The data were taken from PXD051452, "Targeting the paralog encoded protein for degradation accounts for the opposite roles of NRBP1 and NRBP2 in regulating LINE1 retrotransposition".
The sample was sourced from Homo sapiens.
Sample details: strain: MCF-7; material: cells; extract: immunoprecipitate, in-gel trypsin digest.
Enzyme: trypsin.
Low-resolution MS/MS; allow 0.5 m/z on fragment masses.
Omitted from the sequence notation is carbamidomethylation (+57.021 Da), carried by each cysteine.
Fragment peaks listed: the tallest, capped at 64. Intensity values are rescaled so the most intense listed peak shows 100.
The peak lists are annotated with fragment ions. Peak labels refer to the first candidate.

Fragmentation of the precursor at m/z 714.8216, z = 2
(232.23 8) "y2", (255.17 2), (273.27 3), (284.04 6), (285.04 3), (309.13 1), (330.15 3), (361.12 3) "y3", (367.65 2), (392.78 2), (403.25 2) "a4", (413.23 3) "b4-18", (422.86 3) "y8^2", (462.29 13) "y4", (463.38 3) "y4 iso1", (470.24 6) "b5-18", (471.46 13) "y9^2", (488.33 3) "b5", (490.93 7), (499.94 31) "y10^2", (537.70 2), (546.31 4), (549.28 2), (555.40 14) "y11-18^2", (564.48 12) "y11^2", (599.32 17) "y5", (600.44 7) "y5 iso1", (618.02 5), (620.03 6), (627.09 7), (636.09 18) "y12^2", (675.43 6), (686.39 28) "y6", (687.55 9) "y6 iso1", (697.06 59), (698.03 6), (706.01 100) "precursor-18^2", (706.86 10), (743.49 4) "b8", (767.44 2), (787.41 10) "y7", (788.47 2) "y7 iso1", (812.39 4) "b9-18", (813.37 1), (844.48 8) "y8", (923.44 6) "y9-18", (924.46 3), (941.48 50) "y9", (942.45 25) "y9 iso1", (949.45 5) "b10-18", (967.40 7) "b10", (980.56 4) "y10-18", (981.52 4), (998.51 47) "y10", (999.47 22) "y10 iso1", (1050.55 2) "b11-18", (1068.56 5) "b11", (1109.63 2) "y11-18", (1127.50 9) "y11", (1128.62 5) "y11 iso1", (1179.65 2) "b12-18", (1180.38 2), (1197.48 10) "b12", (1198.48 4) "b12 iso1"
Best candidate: GTE[+14.0157]EGPGTSHTEGR
Confidence in the match: high
Modified residues: methylation on E3 | Precursor error: +0.7 ppm | Bond coverage: 11 of 13 | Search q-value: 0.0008 | Protein match: Tight junction-associated protein 1 (TJAP1, Q5JTD0) | Order not fixed by the main ion series: G1-T2, G13-R14